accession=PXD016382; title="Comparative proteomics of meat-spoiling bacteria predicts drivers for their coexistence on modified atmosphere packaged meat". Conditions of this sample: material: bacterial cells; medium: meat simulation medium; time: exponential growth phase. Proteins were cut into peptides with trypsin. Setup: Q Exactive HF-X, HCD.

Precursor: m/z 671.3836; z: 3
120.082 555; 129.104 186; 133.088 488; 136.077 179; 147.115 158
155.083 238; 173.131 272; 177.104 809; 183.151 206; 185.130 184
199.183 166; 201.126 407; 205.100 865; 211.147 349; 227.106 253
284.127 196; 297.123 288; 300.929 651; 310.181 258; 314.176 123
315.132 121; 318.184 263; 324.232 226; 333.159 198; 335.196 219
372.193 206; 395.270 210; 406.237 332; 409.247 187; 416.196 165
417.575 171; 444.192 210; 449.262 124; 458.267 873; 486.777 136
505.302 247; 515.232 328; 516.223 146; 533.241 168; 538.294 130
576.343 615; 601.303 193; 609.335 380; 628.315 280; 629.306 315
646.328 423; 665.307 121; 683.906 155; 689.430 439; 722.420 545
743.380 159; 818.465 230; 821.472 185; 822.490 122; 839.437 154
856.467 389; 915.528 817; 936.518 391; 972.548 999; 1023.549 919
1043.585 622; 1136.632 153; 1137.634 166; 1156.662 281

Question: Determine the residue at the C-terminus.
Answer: The residue is lysine (K).

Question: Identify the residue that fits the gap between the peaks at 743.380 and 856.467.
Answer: Observed 113.087, residue mass 113.084, matched to leucine or isoleucine (L/I).

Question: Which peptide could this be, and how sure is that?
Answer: EANFALPLLAGPEIAVASTK (0.99)

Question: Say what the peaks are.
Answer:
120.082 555 imm F; 129.104 186 y1-H2O; 133.088 488 ?; 136.077 179 ?; 147.115 158 y1
155.083 238 int. GP; 173.131 272 ?; 177.104 809 ?; 183.151 206 int. LP-CO; 185.130 184 int. AL
199.183 166 ?; 201.126 407 ?; 205.100 865 ?; 211.147 349 int. LP; 227.106 253 int. PE
284.127 196 int. GPE; 297.123 288 b3-H2O; 300.929 651 ?; 310.181 258 ?; 314.176 123 int. EIA
315.132 121 b3; 318.184 263 ?; 324.232 226 int. LPL; 333.159 198 int. ANF; 335.196 219 y3
372.193 206 ?; 395.270 210 int. ALPL; 406.237 332 y4; 409.247 187 ?; 416.196 165 ?
417.575 171 ?; 444.192 210 b4-H2O; 449.262 124 y9-H2O++; 458.267 873 y9++; 486.777 136 y10++
505.302 247 y5; 515.232 328 b5-H2O; 516.223 146 ?; 533.241 168 b5; 538.294 130 ?
576.343 615 y6; 601.303 193 ?; 609.335 380 ?; 628.315 280 b6-H2O; 629.306 315 b6-NH3
646.328 423 b6; 665.307 121 ?; 683.906 155 y14++; 689.430 439 y7; 722.420 545 ?
743.380 159 b7; 818.465 230 y8; 821.472 185 ?; 822.490 122 ?; 839.437 154 b8-NH3
856.467 389 b8; 915.528 817 y9; 936.518 391 ?; 972.548 999 y10; 1023.549 919 b10-NH3
1043.585 622 y11; 1136.632 153 ?; 1137.634 166 ?; 1156.662 281 y12
Likely co-fragmented peptide: GFLSDVIAEVYK/2 at m/z 670.87, with 205.10 b2, 310.18 y2, 318.18 b3, 409.25 y3, 538.29 y4, 609.34 y5, 722.42 y6, 936.52 y8, 1136.63 y10